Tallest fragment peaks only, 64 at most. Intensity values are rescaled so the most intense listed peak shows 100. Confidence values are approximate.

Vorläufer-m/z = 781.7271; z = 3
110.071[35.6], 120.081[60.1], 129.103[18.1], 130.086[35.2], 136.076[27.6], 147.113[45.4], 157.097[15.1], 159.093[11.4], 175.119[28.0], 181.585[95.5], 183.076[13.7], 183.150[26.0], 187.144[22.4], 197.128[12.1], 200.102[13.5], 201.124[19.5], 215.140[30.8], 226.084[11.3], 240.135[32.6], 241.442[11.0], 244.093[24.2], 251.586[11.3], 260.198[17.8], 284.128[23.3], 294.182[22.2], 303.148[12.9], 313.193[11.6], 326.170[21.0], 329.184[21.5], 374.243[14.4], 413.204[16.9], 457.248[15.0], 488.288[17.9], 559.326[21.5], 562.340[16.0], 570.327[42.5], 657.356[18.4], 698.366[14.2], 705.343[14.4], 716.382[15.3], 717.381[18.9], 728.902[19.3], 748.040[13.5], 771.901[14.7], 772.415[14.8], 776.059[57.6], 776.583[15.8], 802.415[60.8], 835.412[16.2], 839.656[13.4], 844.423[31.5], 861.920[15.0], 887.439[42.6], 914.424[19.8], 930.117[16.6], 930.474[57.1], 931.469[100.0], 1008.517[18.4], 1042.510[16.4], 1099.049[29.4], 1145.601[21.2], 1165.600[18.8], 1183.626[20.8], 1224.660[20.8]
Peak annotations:
147.113	y(1) +K
260.198	y(2) +I
374.243	y(3) +N
488.288	y(4) +N
559.326	y(5) +A
802.415	y(7) +NE
931.469	y(8) +E
1145.601	y(10) +TL
887.439	y(16) 2+
329.184	b(4)
457.248	b(5) +Q
570.327	b(6) +L
657.356	b(7) +S
129.103	y(1)-H2O
130.086	y(1)-NH3
914.424	y(8)-NH3
835.412	y(15)-NH3 2+
240.135	b(3)-H2O
776.059	prec-NH3 3+
413.204	int. SPLD
Proposed sequence: ASVAQLSPLDSETLENEANNIK
Chance of being right: 0.99
Mods: none
Molecular formula: C98H163N27O39
Matched intensity: 39%
Bonds covered: 12 of 21
From protein: Laminin subunit gamma-1 (LAMC1, P11047)
Protein positions: 1269-1290
Precursor neutral mass: 2342.159 Da
Order not shown by the fragments: A1-A4, P8-E12, T13-L14, N16-E17

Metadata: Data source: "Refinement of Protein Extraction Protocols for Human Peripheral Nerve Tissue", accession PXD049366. Species: Homo sapiens. Recorded for this sample: material: sural nerve tissue, fresh frozen; extract: RIPA buffer then 8 M urea, Bullet Blender; dose: 10000 µg tissue. The protein sample was treated with trypsin for digestion. Spectra were recorded on Orbitrap Eclipse using HCD fragmentation.